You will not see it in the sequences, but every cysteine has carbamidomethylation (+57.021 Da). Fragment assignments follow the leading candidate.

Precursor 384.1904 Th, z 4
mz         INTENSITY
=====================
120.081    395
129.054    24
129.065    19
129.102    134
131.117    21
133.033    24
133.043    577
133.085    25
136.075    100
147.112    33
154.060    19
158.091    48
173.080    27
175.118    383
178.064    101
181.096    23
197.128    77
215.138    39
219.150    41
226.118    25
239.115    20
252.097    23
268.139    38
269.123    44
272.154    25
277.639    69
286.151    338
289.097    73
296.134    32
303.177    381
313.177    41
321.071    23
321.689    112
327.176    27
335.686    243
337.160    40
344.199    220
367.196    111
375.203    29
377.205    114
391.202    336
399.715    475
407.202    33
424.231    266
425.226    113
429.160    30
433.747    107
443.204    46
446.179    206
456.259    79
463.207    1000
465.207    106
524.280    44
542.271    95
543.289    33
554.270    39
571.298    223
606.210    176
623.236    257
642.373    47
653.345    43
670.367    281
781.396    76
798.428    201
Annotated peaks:
- y1, 175.118
- y2, 303.177
- y3, 463.207
- y4, 623.236
- b4, 424.231
- b5, 571.298
- b5++, 286.151
- b6, 670.367
- b6++, 335.686
- b7, 798.428
- b7++, 399.715
- b8++, 456.259
- y1-NH3, 158.091
- y3-NH3, 446.179
- y4-NH3, 606.210
- b4-NH3, 407.202
- b5-NH3, 554.270
- b5-NH3++, 277.639
- b6-NH3, 653.345
- b6-NH3++, 327.176
- b7-NH3, 781.396
- b7-NH3++, 391.202
- a6, 642.373
- int(TH), 239.115
- int(CQ), 289.097
- int(GTH), 296.134
- int(FVQ), 375.203
- int(GTHF), 443.204
- Imm-F, 120.081
- Imm-C(cam), 133.043
Leading candidate: KGTHFVQLCCQR
Conf.: secure
PTMs: only the fixed ones
Molecular formula: C64H104N22O18S2
Calculated monoisotopic mass: 1532.7340 Da
Precursor error: -1.0 ppm
Protein match: Methylcrotonoyl-CoA carboxylase beta chain, mitochondrial (MCCC2, Q9HCC0)
Organism: Homo sapiens
Precursor neutral mass: 1532.732 Da
Order not fixed by the main ion series: K1-H4

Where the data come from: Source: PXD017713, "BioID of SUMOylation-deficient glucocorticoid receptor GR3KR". This sample is of Homo sapiens origin. Sample conditions: strain: Flp-In 293 T-REx; material: cells; genotype: BirA*-GR3KR SUMOylation-deficient glucocorticoid receptor (K277,293,703R), tetracycline-inducible; treatment: dexamethasone; time: 6 h; extract: Strep-Tactin biotin pull-down. The protease here was trypsin. The mass spectrometer used was LTQ Orbitrap Elite, with HCD as the fragmentation method.